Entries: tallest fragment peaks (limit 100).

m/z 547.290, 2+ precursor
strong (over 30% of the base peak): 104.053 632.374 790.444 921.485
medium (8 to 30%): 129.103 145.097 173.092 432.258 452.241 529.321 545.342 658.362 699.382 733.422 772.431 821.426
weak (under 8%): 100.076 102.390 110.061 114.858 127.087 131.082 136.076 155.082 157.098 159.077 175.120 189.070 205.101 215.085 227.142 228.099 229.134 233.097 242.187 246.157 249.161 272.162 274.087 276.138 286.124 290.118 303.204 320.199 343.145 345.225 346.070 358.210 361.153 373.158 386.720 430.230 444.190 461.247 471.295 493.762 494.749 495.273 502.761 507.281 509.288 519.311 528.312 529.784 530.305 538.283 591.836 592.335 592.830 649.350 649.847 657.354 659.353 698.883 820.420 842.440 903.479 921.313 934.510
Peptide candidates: {"ATMGTSLSVAR": 0.50, "ATMGTSISVAR": 0.50}
Matched peaks (best match): y(8) 790.444, y(9) 921.485, y(6) 632.374, imm(M) 104.053, y(7) 733.422, y(4) 432.258, a(2) 145.097, b(2) 173.092, y(5) 545.342, y(8)-H2O 772.431, y(9)-H2O++ 452.241, b(3)-H2O 286.124, y(9)-H2O 903.479, y(5)-NH3 528.312, y(8)-H2O++ 386.720, TM-CO internal 205.101, y(1) 175.120, y(7)-H2O++ 358.210, TMG internal 290.118, b(2)-H2O 155.082, MG internal 189.070, y(3) 345.225, y(2) 246.157, y(9)++ 461.247, TM internal 233.097, precursor-H2O++ 538.283, b(4) 361.153, TM-H2O internal 215.085, y(10)-H2O++ 502.761, b(5)-H2O 444.190, b(4)-H2O 343.145, a(3) 276.138
Further peaks fit a co-eluting peptide: SAIYEGPAGVK/2 at m/z 546.30, with b(2) 159.077, b(3) 272.162, y(3) 303.204, y(5) 471.295, y(7) 657.354, y(8) 820.420

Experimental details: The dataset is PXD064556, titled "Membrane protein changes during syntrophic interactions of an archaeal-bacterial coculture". Organisms in this study: Nitratidesulfovibrio vulgaris str. Hildenborough and Methanococcus maripaludis S2. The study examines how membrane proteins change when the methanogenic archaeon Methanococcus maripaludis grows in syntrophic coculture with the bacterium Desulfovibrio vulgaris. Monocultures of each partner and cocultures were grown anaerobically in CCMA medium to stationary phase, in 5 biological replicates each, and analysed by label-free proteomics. Recorded for this sample: treatment: monoculture; material: whole cells; medium: CCMA medium, anaerobic, 37 °C; time: stationary phase. Cleavage enzyme: trypsin. These are HCD spectra acquired on Orbitrap Exploris 480.